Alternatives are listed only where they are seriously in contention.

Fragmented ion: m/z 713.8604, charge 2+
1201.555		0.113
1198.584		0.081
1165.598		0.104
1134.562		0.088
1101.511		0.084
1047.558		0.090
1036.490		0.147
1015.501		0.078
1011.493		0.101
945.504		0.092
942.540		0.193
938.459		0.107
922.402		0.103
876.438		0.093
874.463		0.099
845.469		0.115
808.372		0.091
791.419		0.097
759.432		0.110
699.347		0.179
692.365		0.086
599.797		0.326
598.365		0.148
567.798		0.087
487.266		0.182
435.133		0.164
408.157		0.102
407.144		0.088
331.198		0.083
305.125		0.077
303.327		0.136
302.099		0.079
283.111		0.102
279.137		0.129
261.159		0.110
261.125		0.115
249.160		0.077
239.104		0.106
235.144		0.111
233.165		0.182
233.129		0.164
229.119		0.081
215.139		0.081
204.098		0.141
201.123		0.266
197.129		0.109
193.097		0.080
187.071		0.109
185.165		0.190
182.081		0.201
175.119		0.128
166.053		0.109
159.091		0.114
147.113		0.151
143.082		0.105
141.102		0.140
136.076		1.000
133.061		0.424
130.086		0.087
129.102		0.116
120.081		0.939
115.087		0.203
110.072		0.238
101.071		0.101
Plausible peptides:
  DIPYM(ox)VSDVMLK 90%
Molecular formula: C63H103N13O20S2
Bonds covered: 4 of 11
Observed mass: 1425.706 Da
Assigned peaks:
147.113: y1
692.365: y6
938.459: y8
1198.584: y10
599.797: y10^2+
229.119: b2
129.102: y1-18
130.086: y1-17
567.798: y10-64^2+
201.123: a2
408.157: int PYM(ox)
136.076: immonium Y

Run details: The digest was prepared with trypsin. The spectra were recorded with HCD fragmentation.